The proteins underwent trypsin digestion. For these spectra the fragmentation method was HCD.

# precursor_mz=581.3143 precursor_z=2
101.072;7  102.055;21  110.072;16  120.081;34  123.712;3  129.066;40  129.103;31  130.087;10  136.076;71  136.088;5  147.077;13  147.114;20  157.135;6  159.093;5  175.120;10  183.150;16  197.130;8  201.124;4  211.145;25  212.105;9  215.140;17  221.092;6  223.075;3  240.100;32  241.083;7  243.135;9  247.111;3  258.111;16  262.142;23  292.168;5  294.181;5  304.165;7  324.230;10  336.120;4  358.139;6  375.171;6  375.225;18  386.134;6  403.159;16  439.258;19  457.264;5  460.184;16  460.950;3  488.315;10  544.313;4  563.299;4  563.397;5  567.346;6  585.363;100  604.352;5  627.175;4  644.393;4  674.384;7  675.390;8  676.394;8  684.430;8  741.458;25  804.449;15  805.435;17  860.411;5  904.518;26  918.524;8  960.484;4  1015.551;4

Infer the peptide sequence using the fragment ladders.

Precursor at m/z 581.3143 and 2+, hence neutral mass 1160.614 Da.

The y ions, taken from the C-terminus, build up from water plus a proton (19.018):
y1 147.114: +128.096 = K
y2 262.142: +115.028 = D
y3 375.225: +113.083 = L/I
y4 488.315: +113.090 = L/I
y5 585.363: +97.048 = P
y6 684.430: +99.067 = V
y7 741.458: +57.028 = G
y8 904.518: +163.060 = Y
Beyond the last y ion, up to the whole peptide (MH+): 257.10 = a gap that could be A + W, or E + Q

Sequence with mass gaps: [257.10]YGVPLLDK. I and L are not distinguished.

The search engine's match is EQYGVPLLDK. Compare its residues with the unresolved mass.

257.10: EQ, 257.101 by calculation
Peptide mass: 1160.608 Da (calculated).

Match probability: 99%
Explained peaks:
585.363 y5
136.076 imm Y
240.100 b2-H2O
129.103 y1-H2O
904.518 y8
741.458 y7
211.145 int. PL
262.142 y2
102.055 a1
147.114 y1
439.258 int. PLLD
375.225 y3
460.184 b4-H2O
403.159 b3-H2O
258.111 b2
183.150 int. PL-CO
324.230 int. PLL
130.087 y1-NH3
488.315 y4
197.130 int. VP
684.430 y6
101.072 imm Q
241.083 b2-NH3
221.092 int. YG
567.346 y5-H2O
1015.551 y9-NH3